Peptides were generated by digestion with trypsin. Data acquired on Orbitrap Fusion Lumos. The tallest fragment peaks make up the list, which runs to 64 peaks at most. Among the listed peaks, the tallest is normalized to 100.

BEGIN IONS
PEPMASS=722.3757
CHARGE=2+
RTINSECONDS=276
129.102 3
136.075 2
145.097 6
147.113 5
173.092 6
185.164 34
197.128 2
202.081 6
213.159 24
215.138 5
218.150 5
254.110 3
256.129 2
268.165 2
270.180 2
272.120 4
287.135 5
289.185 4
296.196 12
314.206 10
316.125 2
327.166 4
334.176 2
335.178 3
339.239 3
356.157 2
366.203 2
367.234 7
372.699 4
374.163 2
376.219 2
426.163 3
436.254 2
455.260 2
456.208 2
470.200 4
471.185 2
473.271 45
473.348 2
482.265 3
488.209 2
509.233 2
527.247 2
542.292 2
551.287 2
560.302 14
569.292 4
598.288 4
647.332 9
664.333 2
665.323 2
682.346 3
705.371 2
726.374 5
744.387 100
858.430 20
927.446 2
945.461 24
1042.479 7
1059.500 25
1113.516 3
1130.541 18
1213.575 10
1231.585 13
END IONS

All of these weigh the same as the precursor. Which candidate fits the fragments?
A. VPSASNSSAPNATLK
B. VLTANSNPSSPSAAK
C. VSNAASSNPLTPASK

B fits best.

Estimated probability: 99%
Fragment assignments: 129.10 is y1-H2O | 145.10 is internal TA-CO | 147.11 is y1 | 173.09 is internal TA | 185.16 is a2 | 197.13 is internal LT-H2O | 202.08 is internal NS | 213.16 is b2 | 215.14 is internal LT | 218.15 is y2 | 256.13 is internal PSA | 287.14 is internal TAN | 289.19 is y3 | 296.20 is b3-H2O | 314.21 is b3 | 316.13 is internal NSN | 327.17 is internal PSAA | 367.23 is b4-H2O | 372.70 is y8++ | 374.16 is internal TANS | 376.22 is y4 | 455.26 is y5-H2O | 456.21 is internal PSSPS | 473.27 is y5 | 482.27 is b5-NH3 | 527.25 is internal PSSPSA | 542.29 is y6-H2O | 560.30 is y6 | 569.29 is b6-NH3 | 647.33 is y7 | 664.33 is y14-NH3++ | 682.35 is b7-H2O | 726.37 is y8-H2O | 744.39 is y8 | 858.43 is y9 | 927.45 is y10-H2O | 945.46 is y10 | 1042.48 is y11-NH3 | 1059.50 is y11 | 1113.52 is y12-NH3 | 1130.54 is y12 | 1213.58 is y13-H2O | 1231.59 is y13